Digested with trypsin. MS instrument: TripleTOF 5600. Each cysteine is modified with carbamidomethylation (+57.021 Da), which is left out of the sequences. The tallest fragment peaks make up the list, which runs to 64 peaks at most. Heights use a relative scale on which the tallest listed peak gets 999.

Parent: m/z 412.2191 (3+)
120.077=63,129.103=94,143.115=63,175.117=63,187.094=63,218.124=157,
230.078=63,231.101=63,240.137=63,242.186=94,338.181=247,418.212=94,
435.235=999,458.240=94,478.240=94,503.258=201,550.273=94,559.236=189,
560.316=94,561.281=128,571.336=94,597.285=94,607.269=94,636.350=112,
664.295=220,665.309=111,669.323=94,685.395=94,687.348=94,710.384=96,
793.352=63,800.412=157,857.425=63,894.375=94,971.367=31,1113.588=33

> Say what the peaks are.
mz,ion
435.235,y3
338.181,y2
664.295,y6
218.124,y3²⁺
800.412,b8
561.281,y10²⁺
242.186,b2
418.212,y3-NH3
571.336,b5
685.395,b7
175.117,y1
230.078,int(GGD)
793.352,y7

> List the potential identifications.
LKVTEGGDPYR, 99%

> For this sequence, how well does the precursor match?
Theoretical m/z 412.2191; mass error +0.1 ppm.

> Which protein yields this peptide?
Neutral alpha-glucosidase AB (GANAB, P79403), residues 268 to 278 (shared; other genes: 3).

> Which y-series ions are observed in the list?
y1, y2, y3, y6, y7 and y10.